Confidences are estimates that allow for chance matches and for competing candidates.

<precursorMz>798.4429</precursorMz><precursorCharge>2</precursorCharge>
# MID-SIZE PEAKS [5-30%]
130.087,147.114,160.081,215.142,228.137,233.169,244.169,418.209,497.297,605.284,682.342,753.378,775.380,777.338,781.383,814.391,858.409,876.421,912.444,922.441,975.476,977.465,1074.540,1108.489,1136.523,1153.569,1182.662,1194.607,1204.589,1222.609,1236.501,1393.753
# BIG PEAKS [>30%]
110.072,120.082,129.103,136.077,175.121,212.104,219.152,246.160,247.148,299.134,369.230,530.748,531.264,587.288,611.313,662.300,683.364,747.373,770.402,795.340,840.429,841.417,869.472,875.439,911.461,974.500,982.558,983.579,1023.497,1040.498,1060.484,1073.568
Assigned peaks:
175.121  y1
369.230  y3
497.297  y4
683.364  y5
770.402  y6
869.472  y7
982.558  y8
1182.662  y10
1393.753  y12
753.378  y6-NH3
Match: TTPNSLLVSWQPPR (0.99)
Formula: C72H114N20O21; Precursor error: +15.3 ppm; Taxon: Homo sapiens; Cleavage: one end was not made by the enzyme

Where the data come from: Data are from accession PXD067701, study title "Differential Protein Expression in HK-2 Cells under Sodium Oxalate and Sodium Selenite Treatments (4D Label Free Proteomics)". The sample was prepared from Homo sapiens. Experimental condition: strain: HK-2; material: cells; treatment: sodium oxalate. Peptides were generated by digestion with trypsin. Mass spectrometer Q Exactive, fragmentation HCD.